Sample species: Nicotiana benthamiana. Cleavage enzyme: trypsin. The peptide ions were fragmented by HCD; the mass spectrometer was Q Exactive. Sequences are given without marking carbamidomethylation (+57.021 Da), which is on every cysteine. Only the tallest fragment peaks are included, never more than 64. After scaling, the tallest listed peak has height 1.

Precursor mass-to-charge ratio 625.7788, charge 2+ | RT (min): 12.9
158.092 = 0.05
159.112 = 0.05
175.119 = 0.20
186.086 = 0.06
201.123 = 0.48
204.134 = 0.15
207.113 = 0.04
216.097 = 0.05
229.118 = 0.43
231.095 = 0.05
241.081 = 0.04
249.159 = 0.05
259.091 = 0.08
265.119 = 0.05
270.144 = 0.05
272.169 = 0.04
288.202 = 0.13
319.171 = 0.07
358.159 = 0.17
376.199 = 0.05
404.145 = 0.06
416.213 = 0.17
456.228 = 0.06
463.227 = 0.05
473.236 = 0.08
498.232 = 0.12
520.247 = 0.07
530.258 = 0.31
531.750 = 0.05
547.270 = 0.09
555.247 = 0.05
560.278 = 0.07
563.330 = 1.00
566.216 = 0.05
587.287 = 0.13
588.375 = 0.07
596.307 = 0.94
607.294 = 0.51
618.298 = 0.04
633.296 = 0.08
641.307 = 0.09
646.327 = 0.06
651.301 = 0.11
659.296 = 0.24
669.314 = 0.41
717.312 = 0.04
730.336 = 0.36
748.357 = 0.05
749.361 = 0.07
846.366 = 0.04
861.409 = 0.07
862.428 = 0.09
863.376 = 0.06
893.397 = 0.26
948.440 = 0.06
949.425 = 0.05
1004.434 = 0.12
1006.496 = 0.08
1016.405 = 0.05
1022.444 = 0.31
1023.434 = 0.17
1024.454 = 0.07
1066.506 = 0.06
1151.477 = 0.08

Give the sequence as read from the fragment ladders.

The precursor at m/z 625.7788 with charge 2+ has a neutral mass of 1249.543 Da.

y series, read from the C-terminus, starting from water plus a proton (19.018):
y2 204.134: +185.116 = a gap consistent with G + K
y4 416.213: +212.079 = a gap consistent with D + P
y5 473.236: +57.023 = G
y6 530.258: +57.022 = G
y7 659.296: +129.038 = E
y8 730.336: +71.040 = A
y9 893.397: +163.061 = Y
y10 1022.444: +129.047 = E
y11 1151.477: +129.033 = E
Step from the last y ion to MH+: 99.07 = V

From the N-terminus, the b series, with one proton (1.007) as its origin:
b2 229.118: +228.111 = a gap consistent with D + L/I, or E + V, or M + P
b3 358.159: +129.041 = E

These singly charged ions give only part of the sequence: VEEYAEGG<gap 212.079><gap 185.116>.

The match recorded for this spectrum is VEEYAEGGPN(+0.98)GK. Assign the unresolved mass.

Gap 212.079 -> PN(+0.98) (212.080)
Gap 185.116 -> GK (185.116)
The peptide's calculated mass is 1249.546 Da.

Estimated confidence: 0.98
Peak identities: 204.134: y2, 416.213: y4, 473.236: y5, 530.258: y6, 659.296: y7, 730.336: y8, 893.397: y9, 1022.444: y10, 1151.477: y11, 229.118: b2, 358.159: b3, 1004.434: y10-H2O, 201.123: a2